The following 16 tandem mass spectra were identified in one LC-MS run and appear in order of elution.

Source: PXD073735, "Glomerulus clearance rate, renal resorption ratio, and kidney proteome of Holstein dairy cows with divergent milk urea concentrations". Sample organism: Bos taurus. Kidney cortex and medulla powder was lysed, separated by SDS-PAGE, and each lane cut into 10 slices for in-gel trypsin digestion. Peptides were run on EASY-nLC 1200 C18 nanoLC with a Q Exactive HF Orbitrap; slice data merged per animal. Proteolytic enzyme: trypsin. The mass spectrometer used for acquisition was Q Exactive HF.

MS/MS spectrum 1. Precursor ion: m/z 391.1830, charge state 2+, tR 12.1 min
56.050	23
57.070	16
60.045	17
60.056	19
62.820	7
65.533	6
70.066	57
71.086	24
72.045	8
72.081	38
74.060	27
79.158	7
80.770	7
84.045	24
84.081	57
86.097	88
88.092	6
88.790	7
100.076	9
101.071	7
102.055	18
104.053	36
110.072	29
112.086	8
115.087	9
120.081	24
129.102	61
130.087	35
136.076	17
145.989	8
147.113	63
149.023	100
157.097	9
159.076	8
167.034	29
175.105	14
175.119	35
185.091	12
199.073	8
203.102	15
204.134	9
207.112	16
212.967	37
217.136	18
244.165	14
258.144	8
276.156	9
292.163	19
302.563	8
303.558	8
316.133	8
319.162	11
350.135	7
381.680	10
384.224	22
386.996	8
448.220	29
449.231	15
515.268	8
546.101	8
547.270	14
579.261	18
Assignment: TTMPGM[Oxidation]K (prob. 90%)
Modifications: oxidation on M6 | Formula: C31H56N8O11S2 | Monoisotopic mass: 780.3510 Da | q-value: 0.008 | Protein's organism: Bos taurus | Residues whose order the peaks leave open: P4-M6
Explained peaks: immonium P at 70.066 | a1 at 74.060 | immonium K-NH3 at 84.081 | immonium M at 104.053 | y1-H2O at 129.102 | y1-NH3 at 130.087 | y1 at 147.113 | a2 at 175.105 | b2-H2O at 185.091 | b2 at 203.102 | b3-H2O at 316.133 | y4-CH4SO at 384.224 | y4 at 448.220 | y5-CH4SO at 515.268 | y5 at 579.261

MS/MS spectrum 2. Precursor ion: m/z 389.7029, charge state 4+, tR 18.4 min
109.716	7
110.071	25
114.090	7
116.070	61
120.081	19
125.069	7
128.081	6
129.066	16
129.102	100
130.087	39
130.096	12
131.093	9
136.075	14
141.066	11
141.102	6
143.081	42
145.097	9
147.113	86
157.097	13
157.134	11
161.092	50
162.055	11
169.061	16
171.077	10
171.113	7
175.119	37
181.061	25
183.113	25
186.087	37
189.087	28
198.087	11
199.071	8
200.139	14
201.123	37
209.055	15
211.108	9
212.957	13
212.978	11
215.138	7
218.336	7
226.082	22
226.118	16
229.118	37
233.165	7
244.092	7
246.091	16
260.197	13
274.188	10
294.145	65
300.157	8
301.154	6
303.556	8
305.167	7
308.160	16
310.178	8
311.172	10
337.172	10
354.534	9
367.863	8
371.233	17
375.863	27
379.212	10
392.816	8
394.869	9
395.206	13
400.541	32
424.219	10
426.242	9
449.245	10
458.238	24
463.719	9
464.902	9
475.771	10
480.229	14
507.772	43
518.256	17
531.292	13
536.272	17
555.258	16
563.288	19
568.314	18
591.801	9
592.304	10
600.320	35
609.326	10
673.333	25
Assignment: ENLGQVNKHEM[Oxidation]LK (prob. 99%)
Modifications: oxidation on M11 | Formula: C65H110N20O22S | Monoisotopic mass: 1554.7824 Da | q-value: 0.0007 | Protein's organism: Bos taurus | Residues whose order the peaks leave open: E1-N2, G4-Q5, N7-K8, E10-M11
Explained peaks: immonium H at 110.071 | y1-H2O at 129.102 | y1-NH3 at 130.087 | y1 at 147.113 | b2-H2O at 226.082 | b2 at 244.092 | y2 at 260.197 | y5²⁺ at 337.172 | int(KHE) at 395.206 | y10³⁺ at 400.541 | y7-CH4SO²⁺ at 426.242 | y7²⁺ at 458.238 | y8-CH4SO²⁺ at 475.771 | y8²⁺ at 507.772 | y4 at 536.272 | y9-NH3²⁺ at 563.288 | y10-CH4SO²⁺ at 568.314 | y10-NH3²⁺ at 591.801 | y10-NH3²⁺ M+1 at 592.304 | y10²⁺ at 600.320 | y5 at 673.333

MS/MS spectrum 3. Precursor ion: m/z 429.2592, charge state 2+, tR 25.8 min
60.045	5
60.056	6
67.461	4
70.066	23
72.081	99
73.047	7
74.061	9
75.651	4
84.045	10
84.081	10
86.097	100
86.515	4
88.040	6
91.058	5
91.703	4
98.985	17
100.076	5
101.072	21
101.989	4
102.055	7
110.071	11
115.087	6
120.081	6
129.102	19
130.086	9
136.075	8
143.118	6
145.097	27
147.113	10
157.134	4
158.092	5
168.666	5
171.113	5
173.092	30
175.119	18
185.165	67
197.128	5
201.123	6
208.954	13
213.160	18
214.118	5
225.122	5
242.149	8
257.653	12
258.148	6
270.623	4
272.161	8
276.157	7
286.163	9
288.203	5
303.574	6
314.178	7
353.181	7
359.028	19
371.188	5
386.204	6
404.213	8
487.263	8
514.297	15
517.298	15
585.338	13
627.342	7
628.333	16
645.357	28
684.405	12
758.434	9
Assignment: VLQIQEK (prob. 98%)
Modifications: none | Formula: C38H68N10O12 | Monoisotopic mass: 856.5018 Da | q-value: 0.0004 | Residues whose order the peaks leave open: none
Explained peaks: immonium V at 72.081 | immonium E-H2O at 84.045 | immonium K-NH3 at 84.081 | immonium L/I at 86.097 | immonium Q at 101.072 | immonium E at 102.055 | y1-H2O at 129.102 | y1-NH3 at 130.086 | y1 at 147.113 | a2 at 185.165 | b2 at 213.160 | int(LQ) at 242.149 | y2-H2O at 258.148 | y2 at 276.157 | y5-H2O²⁺ at 314.178 | y3-H2O at 386.204 | y3 at 404.213 | y4 at 517.298 | y5-H2O at 627.342 | y5-NH3 at 628.333 | y5 at 645.357 | y6 at 758.434
Probable second peptide in the scan: TAVAPIER [z=2] - b2 at 173.092 | y1 at 175.119 | b3 at 272.161 | y4 at 514.297 | y5 at 585.338 | y6 at 684.405

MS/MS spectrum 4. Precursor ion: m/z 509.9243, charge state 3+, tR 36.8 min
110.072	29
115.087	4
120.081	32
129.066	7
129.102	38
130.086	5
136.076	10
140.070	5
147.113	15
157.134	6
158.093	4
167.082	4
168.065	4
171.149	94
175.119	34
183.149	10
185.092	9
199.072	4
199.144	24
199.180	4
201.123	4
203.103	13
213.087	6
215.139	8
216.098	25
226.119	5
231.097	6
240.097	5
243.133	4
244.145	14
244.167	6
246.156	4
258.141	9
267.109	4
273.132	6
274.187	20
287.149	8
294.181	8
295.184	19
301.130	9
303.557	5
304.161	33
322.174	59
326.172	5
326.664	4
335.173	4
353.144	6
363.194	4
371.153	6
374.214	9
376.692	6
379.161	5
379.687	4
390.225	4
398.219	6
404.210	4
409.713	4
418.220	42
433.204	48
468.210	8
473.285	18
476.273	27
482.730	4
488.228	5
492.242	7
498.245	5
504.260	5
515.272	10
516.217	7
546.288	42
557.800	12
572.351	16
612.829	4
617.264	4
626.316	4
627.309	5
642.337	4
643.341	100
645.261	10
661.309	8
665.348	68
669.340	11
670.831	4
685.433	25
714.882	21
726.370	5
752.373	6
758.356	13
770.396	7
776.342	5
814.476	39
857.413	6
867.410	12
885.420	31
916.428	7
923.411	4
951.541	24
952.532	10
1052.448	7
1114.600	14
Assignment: FRNPPGTDPLEER (prob. 99%)
Modifications: none | Formula: C66H102N20O22 | Monoisotopic mass: 1526.7478 Da | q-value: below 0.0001 | Protein's organism: Bos taurus | Residues whose order the peaks leave open: F1-N3, P5-G6
Explained peaks: immonium F at 120.081 | y1-NH3 at 158.093 | y1 at 175.119 | b4²⁺ at 258.141 | b2-NH3 at 287.149 | y2 at 304.161 | y5²⁺ at 322.174 | b6-H2O²⁺ at 326.172 | b6-NH3²⁺ at 326.664 | b6²⁺ at 335.173 | int(PGTD) at 371.153 | b7-H2O²⁺ at 376.692 | y6²⁺ at 379.687 | a3 at 390.225 | b3 at 418.220 | y3 at 433.204 | int(PPGTD) at 468.210 | b9-H2O²⁺ at 482.730 | b4-NH3 at 498.245 | b4 at 515.272 | y4 at 546.288 | y5-NH3 at 626.316 | y5 at 643.341 | b6 at 669.340 | b7 at 770.396 | b8-H2O at 867.410 | b8 at 885.420
Probable second peptide in the scan: VVSQYHELVVQAR [z=3] - b2 at 199.144 | y2 at 246.156 | y3 at 374.214 | y4 at 473.285 | y5 at 572.351 | y6 at 685.433 | y7 at 814.476 | y8 at 951.541 | y9 at 1114.600

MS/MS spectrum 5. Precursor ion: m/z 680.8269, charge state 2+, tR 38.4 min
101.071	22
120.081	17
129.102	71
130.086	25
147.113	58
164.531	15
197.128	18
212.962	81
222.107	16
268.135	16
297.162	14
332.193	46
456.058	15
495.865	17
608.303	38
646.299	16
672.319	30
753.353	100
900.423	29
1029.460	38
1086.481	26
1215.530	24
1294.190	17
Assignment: [Gln->pyro-Glu]-QRQELDFEGQK (prob. 99%)
Modifications: cyclisation to pyroglutamate on the N-terminus | Formula: C58H89N17O21 | Monoisotopic mass: 1359.6419 Da | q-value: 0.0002 | Protein's organism: Bos taurus | Residues whose order the peaks leave open: Q1-D6
Explained peaks: immonium Q at 101.071 | immonium F at 120.081 | y1-H2O at 129.102 | y1-NH3 at 130.086 | y1 at 147.113 | y3 at 332.193 | y5 at 608.303 | p-NH3²⁺ at 672.319 | b6 at 753.353 | b7 at 900.423 | b8 at 1029.460 | b9 at 1086.481

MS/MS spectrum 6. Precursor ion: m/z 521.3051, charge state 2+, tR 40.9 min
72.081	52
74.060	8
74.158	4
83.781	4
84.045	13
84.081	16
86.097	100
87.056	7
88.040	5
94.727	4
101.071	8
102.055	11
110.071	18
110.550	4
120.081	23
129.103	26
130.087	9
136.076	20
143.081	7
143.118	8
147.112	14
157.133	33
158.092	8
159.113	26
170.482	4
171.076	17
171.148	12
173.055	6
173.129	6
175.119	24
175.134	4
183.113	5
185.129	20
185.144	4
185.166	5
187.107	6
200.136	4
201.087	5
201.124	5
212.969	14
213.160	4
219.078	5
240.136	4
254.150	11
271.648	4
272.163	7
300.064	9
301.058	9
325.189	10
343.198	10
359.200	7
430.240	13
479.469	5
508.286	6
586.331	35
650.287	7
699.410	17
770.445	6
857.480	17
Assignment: ALSALGVAPSR (prob. 99%)
Modifications: none | Formula: C45H80N14O14 | Monoisotopic mass: 1040.5978 Da | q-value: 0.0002 | Protein's organism: Bos taurus | Residues whose order the peaks leave open: A1-L2, G6-V7, P9-S10
Explained peaks: immonium V at 72.081 | immonium L/I at 86.097 | a2 at 157.133 | y1-NH3 at 158.092 | int(LS-CO) at 173.129 | y1 at 175.119 | int(LS-H2O) at 183.113 | b2 at 185.129 | int(LS) at 201.124 | b3-H2O at 254.150 | b3 at 272.163 | b4-H2O at 325.189 | b4 at 343.198 | y3 at 359.200 | y4 at 430.240 | y6 at 586.331 | y7 at 699.410 | y8 at 770.445 | y9 at 857.480

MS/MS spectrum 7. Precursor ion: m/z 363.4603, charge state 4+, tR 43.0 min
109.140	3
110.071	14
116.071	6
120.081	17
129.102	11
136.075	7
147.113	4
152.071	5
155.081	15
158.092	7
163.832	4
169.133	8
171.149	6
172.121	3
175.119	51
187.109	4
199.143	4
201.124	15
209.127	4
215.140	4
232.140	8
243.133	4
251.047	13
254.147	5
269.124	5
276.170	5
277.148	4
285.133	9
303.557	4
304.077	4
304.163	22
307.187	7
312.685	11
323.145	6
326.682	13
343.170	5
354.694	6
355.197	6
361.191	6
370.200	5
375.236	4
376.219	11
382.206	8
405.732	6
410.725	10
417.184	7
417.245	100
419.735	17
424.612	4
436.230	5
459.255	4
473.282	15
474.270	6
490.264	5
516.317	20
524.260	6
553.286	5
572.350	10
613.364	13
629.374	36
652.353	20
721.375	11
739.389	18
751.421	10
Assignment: KHGMVVVSPVLER (prob. 99%)
Modifications: none | Formula: C64H111N19O17S | Monoisotopic mass: 1449.8126 Da | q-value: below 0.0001 | Protein's organism: Bos taurus | Residues whose order the peaks leave open: K1-V5
Explained peaks: immonium H at 110.071 | y1-NH3 at 158.092 | int(VV-CO) at 171.149 | y1 at 175.119 | int(VS) at 187.109 | int(VV) at 199.143 | y3²⁺ at 209.127 | int(LE-CO) at 215.140 | int(LE) at 243.133 | b5²⁺ at 277.148 | y2 at 304.163 | y5²⁺ at 307.187 | b6²⁺ at 326.682 | b7²⁺ at 376.219 | b8-H2O²⁺ at 410.725 | y3 at 417.245 | b8²⁺ at 419.735 | b9-H2O²⁺ at 459.255 | y4 at 516.317 | b5 at 553.286 | y5 at 613.364 | b6 at 652.353 | b7 at 751.421

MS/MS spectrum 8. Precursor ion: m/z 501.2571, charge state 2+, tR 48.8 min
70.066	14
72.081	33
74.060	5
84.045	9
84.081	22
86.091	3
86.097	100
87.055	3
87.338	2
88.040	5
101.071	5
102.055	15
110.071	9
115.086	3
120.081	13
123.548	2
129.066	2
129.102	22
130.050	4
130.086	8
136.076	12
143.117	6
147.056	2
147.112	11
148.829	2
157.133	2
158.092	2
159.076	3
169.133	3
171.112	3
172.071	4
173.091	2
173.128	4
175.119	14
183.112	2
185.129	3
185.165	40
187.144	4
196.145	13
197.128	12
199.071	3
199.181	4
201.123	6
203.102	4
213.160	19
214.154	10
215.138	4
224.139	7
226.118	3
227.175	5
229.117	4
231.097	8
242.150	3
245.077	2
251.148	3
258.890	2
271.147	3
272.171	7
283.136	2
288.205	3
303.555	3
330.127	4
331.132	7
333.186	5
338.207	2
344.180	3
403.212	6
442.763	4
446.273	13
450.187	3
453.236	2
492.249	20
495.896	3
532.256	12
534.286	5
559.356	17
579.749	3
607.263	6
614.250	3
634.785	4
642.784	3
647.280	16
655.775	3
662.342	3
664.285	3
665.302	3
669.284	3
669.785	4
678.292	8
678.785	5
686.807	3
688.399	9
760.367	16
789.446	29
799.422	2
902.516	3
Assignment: QLLDEMPR (prob. 99%)
Modifications: none | Formula: C42H72N12O14S | Monoisotopic mass: 1000.5012 Da | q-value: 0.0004 | Protein's organism: Bos taurus | Residues whose order the peaks leave open: Q1-L2
Explained peaks: immonium P at 70.066 | immonium E-H2O at 84.045 | immonium L/I at 86.097 | immonium D at 88.040 | a1 at 101.071 | immonium E at 102.055 | y1-NH3 at 158.092 | y1 at 175.119 | a2 at 214.154 | b2-H2O at 224.139 | b2 at 242.150 | y2 at 272.171 | b3-NH3 at 338.207 | y3 at 403.212 | b4-NH3 at 453.236 | p-H2O²⁺ at 492.249 | y4 at 532.256 | y5 at 647.280 | y6 at 760.367
Probable second peptide in the scan: VLTEIIASR [z=2] - b2 at 213.160 | y3 at 333.186 | y4 at 446.273 | y5 at 559.356 | y6 at 688.399 | y7 at 789.446

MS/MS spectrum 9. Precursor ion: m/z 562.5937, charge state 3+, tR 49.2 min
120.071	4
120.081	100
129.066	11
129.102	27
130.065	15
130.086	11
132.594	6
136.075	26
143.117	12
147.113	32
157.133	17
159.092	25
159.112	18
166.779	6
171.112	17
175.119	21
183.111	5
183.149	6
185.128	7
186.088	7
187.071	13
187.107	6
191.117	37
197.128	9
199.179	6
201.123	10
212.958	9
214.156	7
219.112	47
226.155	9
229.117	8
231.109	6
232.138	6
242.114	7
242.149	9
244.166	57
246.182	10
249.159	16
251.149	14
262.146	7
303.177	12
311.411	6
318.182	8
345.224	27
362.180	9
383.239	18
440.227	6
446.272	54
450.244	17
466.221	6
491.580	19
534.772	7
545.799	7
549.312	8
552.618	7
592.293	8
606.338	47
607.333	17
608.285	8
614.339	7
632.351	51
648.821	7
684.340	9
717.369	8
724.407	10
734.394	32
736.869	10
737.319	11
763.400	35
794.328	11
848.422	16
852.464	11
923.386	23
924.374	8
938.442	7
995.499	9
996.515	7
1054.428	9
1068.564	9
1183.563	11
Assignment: LHNGDAEGEMWTGLR (prob. 99%)
Modifications: none | Formula: C71H108N22O24S | Monoisotopic mass: 1684.7628 Da | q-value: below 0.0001 | Residues whose order the peaks leave open: L1-H2, N3-A6, G8-E9, G13-L14
Explained peaks: immonium W at 159.092 | y1 at 175.119 | b2 at 251.149 | y3 at 345.224 | y4 at 446.272 | y8-H2O²⁺ at 466.221 | b6 at 608.285 | y5-H2O at 614.339 | y5 at 632.351 | b7 at 737.319 | y6 at 763.400 | b9 at 923.386 | b10 at 1054.428

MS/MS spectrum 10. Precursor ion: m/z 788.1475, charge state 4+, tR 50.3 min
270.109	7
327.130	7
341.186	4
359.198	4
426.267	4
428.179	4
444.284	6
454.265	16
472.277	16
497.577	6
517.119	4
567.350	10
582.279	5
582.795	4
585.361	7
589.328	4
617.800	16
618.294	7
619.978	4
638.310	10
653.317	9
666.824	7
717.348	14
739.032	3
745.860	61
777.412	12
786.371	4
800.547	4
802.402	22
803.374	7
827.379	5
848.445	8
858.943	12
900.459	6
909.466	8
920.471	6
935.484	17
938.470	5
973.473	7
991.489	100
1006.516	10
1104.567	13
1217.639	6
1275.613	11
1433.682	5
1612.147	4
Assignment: RQQHEQLNEAAQGILTGPGDASASTSQVQK (prob. 99%)
Modifications: none | Formula: C129H213N43O49 | Monoisotopic mass: 3148.5497 Da | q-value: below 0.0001 | Protein's organism: Bos taurus | Residues whose order the peaks leave open: R1-L7, N8-E9, P18-D20, S24-T25, S26-K30
Explained peaks: int(PGD) at 270.109 | int(GPGD) at 327.130 | int(PGDAS) at 428.179 | b13³⁺ at 497.577 | b9²⁺ at 582.279 | y5 at 589.328 | b10²⁺ at 617.800 | y13²⁺ at 638.310 | b11²⁺ at 653.317 | y14²⁺ at 666.824 | b12²⁺ at 717.348 | b21³⁺ at 739.032 | b13²⁺ at 745.860 | y7 at 777.412 | b14²⁺ at 802.402 | y8 at 848.445 | b15²⁺ at 858.943 | b16-H2O²⁺ at 900.459 | b16²⁺ at 909.466 | b7 at 920.471 | y9 at 935.484 | y10 at 1006.516 | y13 at 1275.613 | b12 at 1433.682
Probable second peptide in the scan: TGTVLIPGTTQMTQK [z=2] - b5 at 472.277 | b6 at 585.361 | y9 at 991.489 | y10 at 1104.567

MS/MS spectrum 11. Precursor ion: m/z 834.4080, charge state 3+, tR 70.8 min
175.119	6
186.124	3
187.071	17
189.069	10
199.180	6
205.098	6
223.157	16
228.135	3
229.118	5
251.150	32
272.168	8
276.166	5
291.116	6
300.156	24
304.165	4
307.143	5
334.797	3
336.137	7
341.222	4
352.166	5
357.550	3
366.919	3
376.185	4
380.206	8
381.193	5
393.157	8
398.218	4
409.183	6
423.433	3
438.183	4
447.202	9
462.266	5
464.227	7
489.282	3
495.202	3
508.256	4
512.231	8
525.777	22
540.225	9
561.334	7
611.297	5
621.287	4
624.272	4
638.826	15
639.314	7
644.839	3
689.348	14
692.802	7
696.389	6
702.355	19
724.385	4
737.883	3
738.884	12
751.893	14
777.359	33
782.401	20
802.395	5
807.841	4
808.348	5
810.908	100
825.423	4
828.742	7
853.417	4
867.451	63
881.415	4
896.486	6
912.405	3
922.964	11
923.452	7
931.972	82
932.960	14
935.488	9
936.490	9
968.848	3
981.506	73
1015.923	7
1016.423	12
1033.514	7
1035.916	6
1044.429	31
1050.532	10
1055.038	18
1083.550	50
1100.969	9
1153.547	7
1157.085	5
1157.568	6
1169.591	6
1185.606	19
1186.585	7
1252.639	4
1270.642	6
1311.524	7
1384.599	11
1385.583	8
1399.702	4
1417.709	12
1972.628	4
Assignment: MGFGFVEIGSVTPEPQEGNPRPR (prob. 90%)
Modifications: none | Formula: C110H169N31O34S | Monoisotopic mass: 2500.2169 Da | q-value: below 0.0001 | Protein's organism: Bos taurus | Residues whose order the peaks leave open: P13-E14, P15-Q16, G18-R21
Explained peaks: y1 at 175.119 | int(EG) at 187.071 | b2 at 189.069 | int(GF) at 205.098 | int(VE) at 229.118 | y2 at 272.168 | int(EIG) at 300.156 | int(GFV) at 304.165 | b3 at 336.137 | int(FGF) at 352.166 | int(FVE) at 376.185 | b4 at 393.157 | a5 at 512.231 | y9²⁺ at 525.777 | b5 at 540.225 | b6-H2O at 621.287 | y11²⁺ at 638.826 | y12²⁺ at 689.348 | y6 at 696.389 | y13²⁺ at 738.884 | y14²⁺ at 782.401 | y15-NH3²⁺ at 802.395 | y15²⁺ at 810.908 | y7 at 825.423 | p-NH3³⁺ at 828.742 | y16²⁺ at 867.451 | b8 at 881.415 | y17-H2O²⁺ at 922.964 | y17-NH3²⁺ at 923.452 | y17²⁺ at 931.972 | y8-H2O at 935.488 | y8-H2O M+1 at 936.490 | y18²⁺ at 981.506 | y9-NH3 at 1033.514 | y9 at 1050.532 | y19²⁺ at 1055.038 | y20²⁺ at 1083.550 | y21²⁺ at 1157.085 | y22²⁺ at 1185.606

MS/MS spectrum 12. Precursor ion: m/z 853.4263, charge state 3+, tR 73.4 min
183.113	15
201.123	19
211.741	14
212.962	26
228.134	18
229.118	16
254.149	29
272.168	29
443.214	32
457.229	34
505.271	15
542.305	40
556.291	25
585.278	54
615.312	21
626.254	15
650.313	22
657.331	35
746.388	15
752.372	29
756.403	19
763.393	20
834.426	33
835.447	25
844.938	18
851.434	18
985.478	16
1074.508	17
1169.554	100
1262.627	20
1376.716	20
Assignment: LDLDVPDSGPPVLAPSNDVDAAQPR (prob. 90%)
Modifications: none | Formula: C110H176N30O40 | Monoisotopic mass: 2557.2660 Da | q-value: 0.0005 | Protein's organism: Bos taurus | Residues whose order the peaks leave open: L1-D2, L3-D4, P6-A14, P15-S16, N17-D18, A21-Q23, P24-R25
Explained peaks: a2 at 201.123 | b2 at 229.118 | y2 at 272.168 | int(DLDV) at 443.214 | b4 at 457.229 | y5 at 542.305 | b5 at 556.291 | y11²⁺ at 585.278 | y6 at 657.331 | y7 at 756.403 | y9 at 985.478 | y11 at 1169.554

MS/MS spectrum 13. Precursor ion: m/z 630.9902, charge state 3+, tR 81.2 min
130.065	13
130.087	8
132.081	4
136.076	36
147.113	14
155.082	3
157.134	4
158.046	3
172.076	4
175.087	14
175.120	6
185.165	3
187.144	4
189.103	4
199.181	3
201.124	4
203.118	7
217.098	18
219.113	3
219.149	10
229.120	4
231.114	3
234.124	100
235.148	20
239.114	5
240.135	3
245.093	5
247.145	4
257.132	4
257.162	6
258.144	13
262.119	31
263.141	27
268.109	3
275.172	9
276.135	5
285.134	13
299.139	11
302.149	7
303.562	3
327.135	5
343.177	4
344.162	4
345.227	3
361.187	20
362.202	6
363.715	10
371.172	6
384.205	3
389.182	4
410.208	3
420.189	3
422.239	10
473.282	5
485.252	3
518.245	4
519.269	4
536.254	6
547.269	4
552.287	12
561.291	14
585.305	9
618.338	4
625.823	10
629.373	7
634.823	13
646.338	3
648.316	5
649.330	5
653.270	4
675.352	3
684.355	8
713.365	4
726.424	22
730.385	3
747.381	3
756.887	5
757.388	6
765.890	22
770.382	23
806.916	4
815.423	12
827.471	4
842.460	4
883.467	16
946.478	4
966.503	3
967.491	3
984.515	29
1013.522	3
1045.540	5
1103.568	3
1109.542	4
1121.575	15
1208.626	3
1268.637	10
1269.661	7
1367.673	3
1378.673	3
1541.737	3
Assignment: NFVYVFHTLGQYFQK (prob. 99%)
Modifications: none | Formula: C93H127N21O22 | Monoisotopic mass: 1889.9465 Da | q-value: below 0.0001 | Protein's organism: Bos taurus | Residues whose order the peaks leave open: N1-F2
Explained peaks: y1-NH3 at 130.087 | immonium Y at 136.076 | y1 at 147.113 | int(FV-CO) at 219.149 | a2 at 234.124 | int(HT) at 239.114 | b2-NH3 at 245.093 | int(FV) at 247.145 | y2-H2O at 257.162 | y2-NH3 at 258.144 | b2 at 262.119 | int(VY) at 263.141 | y2 at 275.172 | int(FQ) at 276.135 | int(FH) at 285.134 | b3-H2O at 343.177 | b3-NH3 at 344.162 | b3 at 361.187 | int(VFH) at 384.205 | int(FVY) at 410.208 | y3 at 422.239 | int(VFHT) at 485.252 | int(YVFH) at 547.269 | b9-H2O²⁺ at 552.287 | b9²⁺ at 561.291 | y4 at 585.305 | y10-H2O²⁺ at 625.823 | y10²⁺ at 634.823 | y11-H2O²⁺ at 675.352 | y11²⁺ at 684.355 | y5 at 713.365 | y12-H2O²⁺ at 756.887 | y12-H2O²⁺ M+1 at 757.388 | y12²⁺ at 765.890 | b6 at 770.382 | y13-NH3²⁺ at 806.916 | y13²⁺ at 815.423 | y7 at 883.467 | y8-H2O at 966.503 | y8-NH3 at 967.491 | y8 at 984.515 | b9-H2O at 1103.568 | b9 at 1121.575 | y10 at 1268.637

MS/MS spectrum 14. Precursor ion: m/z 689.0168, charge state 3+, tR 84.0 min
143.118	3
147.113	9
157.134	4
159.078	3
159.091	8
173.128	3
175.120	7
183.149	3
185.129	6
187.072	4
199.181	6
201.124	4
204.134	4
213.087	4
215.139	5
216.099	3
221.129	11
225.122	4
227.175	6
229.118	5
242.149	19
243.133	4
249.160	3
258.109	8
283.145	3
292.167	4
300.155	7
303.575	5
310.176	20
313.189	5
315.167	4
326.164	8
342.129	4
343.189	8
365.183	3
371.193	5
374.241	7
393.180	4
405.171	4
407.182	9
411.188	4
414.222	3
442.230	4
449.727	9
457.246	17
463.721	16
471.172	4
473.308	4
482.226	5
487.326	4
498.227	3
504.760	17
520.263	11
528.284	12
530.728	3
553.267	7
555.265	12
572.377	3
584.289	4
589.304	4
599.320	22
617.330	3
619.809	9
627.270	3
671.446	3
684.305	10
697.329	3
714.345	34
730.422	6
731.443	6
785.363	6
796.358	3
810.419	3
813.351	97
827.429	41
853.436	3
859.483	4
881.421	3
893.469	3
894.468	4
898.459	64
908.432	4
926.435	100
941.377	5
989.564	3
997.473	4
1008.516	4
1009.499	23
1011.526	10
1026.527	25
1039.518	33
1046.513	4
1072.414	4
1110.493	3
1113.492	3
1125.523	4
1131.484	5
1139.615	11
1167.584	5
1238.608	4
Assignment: WRPDEEILQALDAAFYK (prob. 99%)
Modifications: none | Formula: C96H141N23O28 | Monoisotopic mass: 2064.0316 Da | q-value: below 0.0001 | Protein's organism: Bos taurus | Residues whose order the peaks leave open: W1-R2, P3-D4
Explained peaks: y1 at 147.113 | int(AL-CO) at 157.134 | int(DA-CO) at 159.078 | immonium W at 159.091 | int(AL) at 185.129 | int(DA) at 187.072 | int(IL-CO) at 199.181 | int(LD-CO) at 201.124 | int(PD) at 213.087 | int(EI-CO) at 215.139 | int(EI-H2O) at 225.122 | int(IL) at 227.175 | int(LD) at 229.118 | int(LQ) at 242.149 | int(EI) at 243.133 | int(DAA) at 258.109 | y2-H2O at 292.167 | int(ALD) at 300.155 | y2 at 310.176 | int(LQA) at 313.189 | b2-NH3 at 326.164 | int(PDE) at 342.129 | b2 at 343.189 | int(ALDA) at 371.193 | b6²⁺ at 407.182 | y7²⁺ at 414.222 | y3 at 457.246 | b7²⁺ at 463.721 | int(PDEE) at 471.172 | int(RPDE) at 498.227 | y9-H2O²⁺ at 504.760 | b8²⁺ at 520.263 | y4 at 528.284 | b4 at 555.265 | b9²⁺ at 584.289 | y5 at 599.320 | b10²⁺ at 619.809 | b5 at 684.305 | y6-NH3 at 697.329 | y6 at 714.345 | y7-NH3 at 810.419 | b6 at 813.351 | y7 at 827.429 | y15-NH3²⁺ at 853.436 | y8 at 898.459 | b7-H2O at 908.432 | b7 at 926.435 | y9-H2O at 1008.516 | y9-NH3 at 1009.499 | a8 at 1011.526 | y9 at 1026.527 | b8 at 1039.518 | y10 at 1139.615 | b9 at 1167.584 | b10 at 1238.608

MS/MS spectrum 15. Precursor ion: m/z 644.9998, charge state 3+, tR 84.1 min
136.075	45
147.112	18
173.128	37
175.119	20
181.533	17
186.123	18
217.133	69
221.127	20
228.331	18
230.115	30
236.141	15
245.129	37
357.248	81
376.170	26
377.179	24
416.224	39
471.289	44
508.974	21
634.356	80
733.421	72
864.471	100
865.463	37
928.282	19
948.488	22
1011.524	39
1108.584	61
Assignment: LSTFTQFPFMVYNPLK (prob. 99%)
Modifications: none | Formula: C94H137N19O23S | Monoisotopic mass: 1931.9855 Da | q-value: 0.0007 | Protein's organism: Bos taurus | Residues whose order the peaks leave open: L1-F7, P14-L15
Explained peaks: immonium Y at 136.075 | y1 at 147.112 | a2 at 173.128 | int(FP-CO) at 217.133 | int(TQ) at 230.115 | int(FP) at 245.129 | y3 at 357.248 | int(PFM) at 376.170 | int(FTQ) at 377.179 | y4 at 471.289 | y5 at 634.356 | y6 at 733.421 | y7 at 864.471 | y8 at 1011.524 | y9 at 1108.584

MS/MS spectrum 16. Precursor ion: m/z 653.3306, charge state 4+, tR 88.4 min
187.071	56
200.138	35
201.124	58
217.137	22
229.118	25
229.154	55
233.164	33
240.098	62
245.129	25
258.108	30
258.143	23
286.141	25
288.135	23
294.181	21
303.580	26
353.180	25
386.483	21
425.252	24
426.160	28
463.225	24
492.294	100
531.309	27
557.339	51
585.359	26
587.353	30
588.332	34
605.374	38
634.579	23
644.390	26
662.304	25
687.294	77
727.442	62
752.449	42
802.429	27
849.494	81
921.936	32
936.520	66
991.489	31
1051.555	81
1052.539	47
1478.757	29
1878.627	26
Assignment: DAEASNVLVGEVDFLDSPFIAFVR (prob. 90%)
Modifications: none | Formula: C119H180N28O38 | Monoisotopic mass: 2609.3013 Da | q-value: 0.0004 | Protein's organism: Bos taurus | Residues whose order the peaks leave open: D1-A2, E3-V7, L8-L15, A21-R24
Explained peaks: b2 at 187.071 | int(VGE) at 286.141 | y7²⁺ at 425.252 | y4 at 492.294 | y5 at 605.374 | b7 at 687.294 | y6 at 752.449 | y7 at 849.494 | y8 at 936.520 | y9 at 1051.555